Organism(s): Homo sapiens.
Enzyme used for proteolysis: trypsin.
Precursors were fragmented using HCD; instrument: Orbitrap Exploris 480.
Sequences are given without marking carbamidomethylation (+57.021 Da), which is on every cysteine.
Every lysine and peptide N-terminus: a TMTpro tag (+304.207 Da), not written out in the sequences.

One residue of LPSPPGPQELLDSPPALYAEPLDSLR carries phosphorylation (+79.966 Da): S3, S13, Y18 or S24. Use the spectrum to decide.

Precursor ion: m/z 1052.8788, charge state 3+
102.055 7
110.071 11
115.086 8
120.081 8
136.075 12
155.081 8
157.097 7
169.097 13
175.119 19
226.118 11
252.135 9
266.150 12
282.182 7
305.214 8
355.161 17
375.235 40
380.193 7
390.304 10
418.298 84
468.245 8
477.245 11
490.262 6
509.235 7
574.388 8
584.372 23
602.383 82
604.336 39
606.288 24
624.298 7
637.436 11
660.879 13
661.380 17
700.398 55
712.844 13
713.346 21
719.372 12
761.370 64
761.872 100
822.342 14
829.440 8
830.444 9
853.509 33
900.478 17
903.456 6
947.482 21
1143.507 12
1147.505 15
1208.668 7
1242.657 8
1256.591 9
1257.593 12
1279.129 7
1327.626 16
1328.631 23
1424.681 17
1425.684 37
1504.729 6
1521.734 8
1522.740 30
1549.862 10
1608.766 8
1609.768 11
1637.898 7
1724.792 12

Localization to Y18 is in line with y13++ at 761.370, y11 at 1327.626 and y12 at 1424.681; localization to S13 is not. Fits Y18, not S24: y3 at 375.235, y6 at 700.398 and y8 at 900.478. Looking at b3 at 602.383, y13++ at 761.370 and b6 at 853.509, the match is with Y18, not with S3. The site is Y18: LPSPPGPQELLDSPPALY(ph)AEPLDSLR.

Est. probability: 0.99
Annotation: 175.119 = y1, 375.235 = y3, 490.262 = y4, 700.398 = y6, 829.440 = y7, 900.478 = y8, 1143.507 = y9, 1256.591 = y10, 1327.626 = y11, 1424.681 = y12, 712.844 = y12++, 1521.734 = y13, 761.370 = y13++, 1608.766 = y14, 418.298 = b1, 602.383 = b3, 853.509 = b6, 584.372 = b3-H2O, 390.304 = a1, 574.388 = a3, 155.081 = int. PG, 169.097 = int. PA, 226.118 = int. PQ, 252.135 = int. PPG, 266.150 = int. PPA, 282.182 = int. PAL, 355.161 = int. PQE, 380.193 = int. PGPQ, 468.245 = int. PQEL, 477.245 = int. PPGPQ, 509.235 = int. PGPQE, 606.288 = int. PPGPQE, 102.055 = immonium E, 136.075 = immonium Y, 305.214 = intact tag, 713.346 = y12++ iso1, 761.872 = y13++ iso1, 1257.593 = y10 iso1, 1328.631 = y11 iso1, 1609.768 = y14 iso1